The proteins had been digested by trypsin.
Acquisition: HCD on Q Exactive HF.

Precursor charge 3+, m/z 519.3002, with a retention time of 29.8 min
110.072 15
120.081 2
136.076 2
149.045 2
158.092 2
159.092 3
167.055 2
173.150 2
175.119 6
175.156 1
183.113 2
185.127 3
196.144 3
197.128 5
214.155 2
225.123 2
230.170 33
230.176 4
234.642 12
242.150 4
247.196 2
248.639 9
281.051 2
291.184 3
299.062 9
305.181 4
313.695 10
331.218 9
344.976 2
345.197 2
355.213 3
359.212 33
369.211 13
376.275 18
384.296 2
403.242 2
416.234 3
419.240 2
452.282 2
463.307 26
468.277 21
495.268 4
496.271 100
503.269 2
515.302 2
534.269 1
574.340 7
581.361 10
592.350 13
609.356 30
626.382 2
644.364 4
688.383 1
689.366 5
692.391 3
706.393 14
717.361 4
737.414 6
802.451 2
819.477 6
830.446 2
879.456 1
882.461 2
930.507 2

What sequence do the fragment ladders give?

The precursor appears at m/z 519.3002 with charge 3+; its neutral mass is 1554.879 Da.

The y ladder begins at 19.018 (water plus a proton) and is read from the C-terminus:
y1 376.275: +357.257 = K(+229.16)
y2 463.307: +87.032 = S
y3 592.350: +129.043 = E
y4 706.393: +114.043 = N
y5 819.477: +113.084 = L/I
Remainder from the last y ion to MH+: 736.41 = a gap, not read here

The b ladder begins at 1.007 (a proton) and is read from the N-terminus:
b1 359.212: +358.205 = E with the terminal +229.16
b2 496.271: +137.059 = H
b3 609.356: +113.085 = L/I
b4 737.414: +128.058 = Q

Matched to (+229.16)-EHIQLNESK(+229.16), 1554.877 Da calc. Telling L from I takes more than these masses.

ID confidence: 0.99
Identified fragments:
mz,ion
376.275,y1
463.307,y2
592.350,y3
706.393,y4
819.477,y5
359.212,b1
496.271,b2
248.639,b2++
609.356,b3
305.181,b3++
737.414,b4
369.211,b4++
574.340,y3-H2O
688.383,y4-H2O
689.366,y4-NH3
802.451,y5-NH3
930.507,y6-NH3
331.218,a1
468.277,a2
581.361,a3
214.155,internal IQ-CO
242.150,internal IQ
110.072,immonium H
230.170,tag ion